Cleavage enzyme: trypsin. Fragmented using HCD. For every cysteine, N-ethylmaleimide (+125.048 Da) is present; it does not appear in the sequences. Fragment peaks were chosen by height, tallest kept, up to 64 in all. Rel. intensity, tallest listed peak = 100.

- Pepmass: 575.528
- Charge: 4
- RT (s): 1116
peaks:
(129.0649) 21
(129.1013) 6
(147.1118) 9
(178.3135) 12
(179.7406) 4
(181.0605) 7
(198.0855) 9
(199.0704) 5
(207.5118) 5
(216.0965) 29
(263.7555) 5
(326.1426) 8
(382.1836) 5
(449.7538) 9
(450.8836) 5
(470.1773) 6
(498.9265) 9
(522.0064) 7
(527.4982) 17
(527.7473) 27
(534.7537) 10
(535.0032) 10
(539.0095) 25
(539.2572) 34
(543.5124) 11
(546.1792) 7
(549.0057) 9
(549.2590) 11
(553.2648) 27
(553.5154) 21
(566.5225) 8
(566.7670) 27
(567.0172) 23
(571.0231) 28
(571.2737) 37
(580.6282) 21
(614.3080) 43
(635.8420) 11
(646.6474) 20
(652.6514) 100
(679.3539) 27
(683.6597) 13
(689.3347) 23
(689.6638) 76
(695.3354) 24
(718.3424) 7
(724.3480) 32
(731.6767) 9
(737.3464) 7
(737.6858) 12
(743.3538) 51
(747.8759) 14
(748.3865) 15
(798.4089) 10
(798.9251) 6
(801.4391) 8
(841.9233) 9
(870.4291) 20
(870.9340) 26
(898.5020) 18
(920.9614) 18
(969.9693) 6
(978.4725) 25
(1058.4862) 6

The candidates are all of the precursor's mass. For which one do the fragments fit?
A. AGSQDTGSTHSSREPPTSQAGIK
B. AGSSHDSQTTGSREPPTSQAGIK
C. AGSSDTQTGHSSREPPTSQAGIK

A

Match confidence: firm, 99%
Matched peaks: b2 = 129.0649; y1-H2O = 129.1013; y1 = 147.1118; b3-H2O = 198.0855; b3 = 216.0965; b4-H2O = 326.1426; y9^2 = 449.7538; y14^3 = 498.9265; y21^4 = 543.5124; p-H2O^4 = 571.0231; p-NH3^4 = 571.2737; y17^3 = 580.6282; y18^3 = 614.3080; y12^2 = 635.8420; y19^3 = 652.6514; y13^2 = 679.3539; y20^3 = 695.3354; b22^3 = 718.3424; y21^3 = 724.3480; y22^3 = 743.3538; y14^2 = 747.8759; y15^2 = 798.4089; y8 = 801.4391; y16^2 = 841.9233; y17^2 = 870.4291; y17^2 isotope = 870.9340; y9 = 898.5020; y18^2 = 920.9614; y19-NH3^2 = 969.9693; y19^2 = 978.4725